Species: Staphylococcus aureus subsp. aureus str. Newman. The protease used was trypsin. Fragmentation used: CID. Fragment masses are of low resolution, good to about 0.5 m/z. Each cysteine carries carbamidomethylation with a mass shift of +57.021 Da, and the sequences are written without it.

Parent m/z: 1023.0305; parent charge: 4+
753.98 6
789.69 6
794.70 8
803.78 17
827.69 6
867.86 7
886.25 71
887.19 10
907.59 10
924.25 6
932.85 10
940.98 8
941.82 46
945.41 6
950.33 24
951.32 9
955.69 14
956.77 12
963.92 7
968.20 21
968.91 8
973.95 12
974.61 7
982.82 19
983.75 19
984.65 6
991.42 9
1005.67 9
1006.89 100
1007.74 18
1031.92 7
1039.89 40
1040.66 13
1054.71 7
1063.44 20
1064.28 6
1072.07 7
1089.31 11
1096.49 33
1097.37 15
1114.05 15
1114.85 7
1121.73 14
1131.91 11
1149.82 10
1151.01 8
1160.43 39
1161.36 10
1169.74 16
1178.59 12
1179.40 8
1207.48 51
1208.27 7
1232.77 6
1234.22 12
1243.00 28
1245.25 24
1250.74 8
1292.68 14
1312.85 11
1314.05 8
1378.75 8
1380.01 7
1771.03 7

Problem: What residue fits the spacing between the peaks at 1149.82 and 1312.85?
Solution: The spacing of 163.03 matches tyrosine (Y), whose residue mass is 163.06.

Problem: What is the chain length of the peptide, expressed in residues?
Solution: It has 35 residues.

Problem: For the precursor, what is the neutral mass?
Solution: The m/z less the proton mass (1.00728), all multiplied by 4, is 4088.093 Da.

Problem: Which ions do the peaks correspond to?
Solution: 753.98: b(12)^2 | 803.78: b(13)^2 | 867.86: b(14)^2 | 886.25: y(16)^2 | 932.85: b(15)^2 | 950.33: y(17)^2 | 955.69: y(9) | 974.61: b(8) | 1006.89: y(18)^2 | 1039.89: b(17)^2 | 1063.44: y(19)^2 | 1096.49: b(18)^2 | 1114.05: y(20)^2 | 1121.73: b(9) | 1149.82: y(11) | 1151.01: y(11) 13C | 1160.43: b(19)^2 | 1178.59: y(21)^2 | 1243.00: y(22)^2 | 1292.68: y(23)^2 | 1312.85: y(12) | 1378.75: b(11) | 1771.03: y(16)

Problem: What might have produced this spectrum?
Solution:
- YGHILNEFFEQKVEETLIQPTFIYGHPTEISPLAK (confidence 99%)

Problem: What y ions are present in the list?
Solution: y9, y11, y12, y16, y17, y18, y19, y20, y21, y22 and y23.

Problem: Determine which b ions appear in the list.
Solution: b8, b9, b11, b12, b13, b14, b15, b17, b18 and b19.